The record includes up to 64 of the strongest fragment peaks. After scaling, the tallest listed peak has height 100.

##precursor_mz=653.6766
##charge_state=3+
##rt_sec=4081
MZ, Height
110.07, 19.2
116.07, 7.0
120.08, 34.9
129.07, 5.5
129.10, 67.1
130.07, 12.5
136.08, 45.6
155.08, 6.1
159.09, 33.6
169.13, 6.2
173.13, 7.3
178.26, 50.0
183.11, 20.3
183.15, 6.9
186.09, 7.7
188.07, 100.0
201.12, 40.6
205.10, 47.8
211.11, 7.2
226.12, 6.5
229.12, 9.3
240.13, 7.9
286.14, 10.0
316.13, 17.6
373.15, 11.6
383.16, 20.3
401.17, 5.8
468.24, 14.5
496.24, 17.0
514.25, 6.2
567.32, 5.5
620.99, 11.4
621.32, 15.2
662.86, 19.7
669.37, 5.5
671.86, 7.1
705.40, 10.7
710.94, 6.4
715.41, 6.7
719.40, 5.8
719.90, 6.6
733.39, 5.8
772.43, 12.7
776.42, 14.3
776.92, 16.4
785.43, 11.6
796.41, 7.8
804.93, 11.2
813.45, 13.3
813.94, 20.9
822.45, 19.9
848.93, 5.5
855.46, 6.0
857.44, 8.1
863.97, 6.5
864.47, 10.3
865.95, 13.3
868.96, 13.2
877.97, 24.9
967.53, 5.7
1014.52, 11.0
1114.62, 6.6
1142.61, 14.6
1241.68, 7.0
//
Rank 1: EVGDIVKVTRMNINGQW
ID confidence: firm, 99%
Elemental formula: C85H139N25O26S | Monoisotopic mass: 1958.0044 Da | Error: +1.8 ppm | Matched intensity: 39% | Source protein: Crk-like protein (CRKL, P46109) | Position in protein: 259-275 | Precursor neutral mass: 1958.008 Da | Stretches of unproven order: E1-V2, V6-N12, I13-N14
Matched peaks: Imm-W 159.09, a2 201.12, y1 205.10, b2-H2O 211.11, b2 229.12, b3 286.14, y2-NH3 316.13, y3-NH3 373.15, b4-H2O 383.16, b4 401.17, b5-H2O 496.24, b5 514.25, b12-H2O++ 662.86, b12++ 671.86, b13-H2O++ 719.40, b13-NH3++ 719.90, b14-H2O++ 776.42, b14-NH3++ 776.92, b14++ 785.43, b15-H2O++ 804.93, b15++ 813.94, y15-NH3++ 857.44, y15++ 865.95, b16-H2O++ 868.96, b16++ 877.97

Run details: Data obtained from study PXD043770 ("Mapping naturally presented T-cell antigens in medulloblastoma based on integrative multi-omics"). organism=Homo sapiens. Recorded for this sample: material: brain tumor tissue; clinical group: medulloblastoma; extract: HLA class II immunoprecipitation (Tü39 and L243). Protease: none. Spectra from Orbitrap Fusion Lumos, fragmentation method HCD.